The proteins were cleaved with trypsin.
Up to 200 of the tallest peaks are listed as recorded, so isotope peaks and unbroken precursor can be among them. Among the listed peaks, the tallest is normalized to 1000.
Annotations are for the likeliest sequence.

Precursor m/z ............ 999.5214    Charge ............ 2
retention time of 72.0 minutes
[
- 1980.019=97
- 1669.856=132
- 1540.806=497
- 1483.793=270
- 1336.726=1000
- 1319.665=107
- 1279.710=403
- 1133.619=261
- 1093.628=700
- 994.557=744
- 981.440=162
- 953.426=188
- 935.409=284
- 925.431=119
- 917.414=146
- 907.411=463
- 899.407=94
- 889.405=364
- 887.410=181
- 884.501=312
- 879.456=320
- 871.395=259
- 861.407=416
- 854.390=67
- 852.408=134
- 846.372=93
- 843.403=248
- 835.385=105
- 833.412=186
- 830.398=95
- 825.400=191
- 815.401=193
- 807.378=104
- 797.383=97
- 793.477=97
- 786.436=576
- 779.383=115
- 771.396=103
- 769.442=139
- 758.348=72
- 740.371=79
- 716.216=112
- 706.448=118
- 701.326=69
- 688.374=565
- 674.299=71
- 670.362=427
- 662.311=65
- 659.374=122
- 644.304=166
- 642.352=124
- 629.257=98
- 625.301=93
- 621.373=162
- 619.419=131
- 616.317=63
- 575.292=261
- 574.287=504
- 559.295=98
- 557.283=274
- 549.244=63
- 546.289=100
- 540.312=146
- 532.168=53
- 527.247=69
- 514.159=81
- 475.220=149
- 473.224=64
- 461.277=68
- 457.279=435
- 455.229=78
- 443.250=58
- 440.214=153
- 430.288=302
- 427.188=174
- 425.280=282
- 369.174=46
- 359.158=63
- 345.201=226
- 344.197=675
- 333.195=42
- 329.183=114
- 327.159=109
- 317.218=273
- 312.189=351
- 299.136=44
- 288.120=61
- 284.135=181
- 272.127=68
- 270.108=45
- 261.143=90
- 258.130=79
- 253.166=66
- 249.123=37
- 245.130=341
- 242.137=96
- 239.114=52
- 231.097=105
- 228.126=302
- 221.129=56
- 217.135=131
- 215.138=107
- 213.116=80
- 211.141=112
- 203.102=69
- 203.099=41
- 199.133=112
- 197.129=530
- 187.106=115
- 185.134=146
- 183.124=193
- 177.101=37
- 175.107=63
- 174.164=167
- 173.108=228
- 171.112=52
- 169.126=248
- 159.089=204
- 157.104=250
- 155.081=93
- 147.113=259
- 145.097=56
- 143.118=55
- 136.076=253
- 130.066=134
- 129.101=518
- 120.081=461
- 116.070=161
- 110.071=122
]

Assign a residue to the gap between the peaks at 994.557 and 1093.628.
The difference is 99.071, which corresponds to valine (V), residue mass 99.068.

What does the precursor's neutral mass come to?
Result 1997.028 Da; calc: (m/z − 1.00728) × 2.

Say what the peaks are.
147.113 (y1+ +K); 317.218 (y3+ +GL); 706.448 (y6+ +YLL); 793.477 (y7+ +S); 994.557 (y9+ +NS); 1093.628 (y10+ +V); 1279.710 (y11+ +W); 1336.726 (y12+ +G); 1483.793 (y13+ +F); 1540.806 (y14+ +G); 1669.856 (y15+ +E); 329.183 (b4+); 662.311 (b7+ +EGF); 440.214 (b5-H2O+); 644.304 (b7-H2O+); 701.326 (b8-H2O+); 887.410 (b9-H2O+); 129.101 (a2+); 270.108 (int. TEG-H2O); 288.120 (int. TEG); 359.158 (int. ATEG); 120.081 (Imm-F); 136.076 (Imm-Y); 159.089 (Imm-W)

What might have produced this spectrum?
GVATEGFGWVNSSYLLGLK
Confidence: 0.90
Not ruled out: GVATEGFGWVNSSYILGLK, 0.05
I/L variants: identical fragment masses.

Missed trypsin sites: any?
No missed sites.

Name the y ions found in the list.
y1, y3, y6, y7, y9, y10, y11, y12, y13, y14 and y15.

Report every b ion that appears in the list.
b4 and b7.